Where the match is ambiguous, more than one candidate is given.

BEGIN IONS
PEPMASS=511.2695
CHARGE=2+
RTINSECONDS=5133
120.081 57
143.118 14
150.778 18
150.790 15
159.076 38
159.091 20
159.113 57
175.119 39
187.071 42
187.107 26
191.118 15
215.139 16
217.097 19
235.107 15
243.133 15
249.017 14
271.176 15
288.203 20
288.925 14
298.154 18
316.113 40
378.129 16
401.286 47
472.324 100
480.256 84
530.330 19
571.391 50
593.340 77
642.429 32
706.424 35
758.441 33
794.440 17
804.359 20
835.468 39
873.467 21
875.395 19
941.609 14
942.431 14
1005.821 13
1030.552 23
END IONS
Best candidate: GEELLSAFR, probability 0.99
Molecular formula: C45H72N12O15; Monoisotopic mass: 1020.5240 Da; Error: +0.4 ppm; Bond coverage: 5 of 8; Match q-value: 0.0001; Source protein: Uncharacterized protein (CHLRE_06g283850v5, A0A2K3DPZ5); Taxon: Chlamydomonas reinhardtii
Ions assigned:
| m/z | ion |
|---|---|
| 120.081 | imm. F |
| 159.076 | a2 |
| 175.119 | y1 |
| 187.071 | b2 |
| 316.113 | b3 |
| 480.256 | y4 |
| 593.340 | y5 |
| 706.424 | y6 |
| 835.468 | y7 |

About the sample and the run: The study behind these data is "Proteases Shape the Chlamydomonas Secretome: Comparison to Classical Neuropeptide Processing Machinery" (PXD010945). Sample origin: Chlamydomonas reinhardtii. The sample: material: soluble secretome of mating gametes; extract: SDS-PAGE gel slice, tryptic digest. Digestion enzyme: trypsin. The instrument used was Orbitrap Fusion.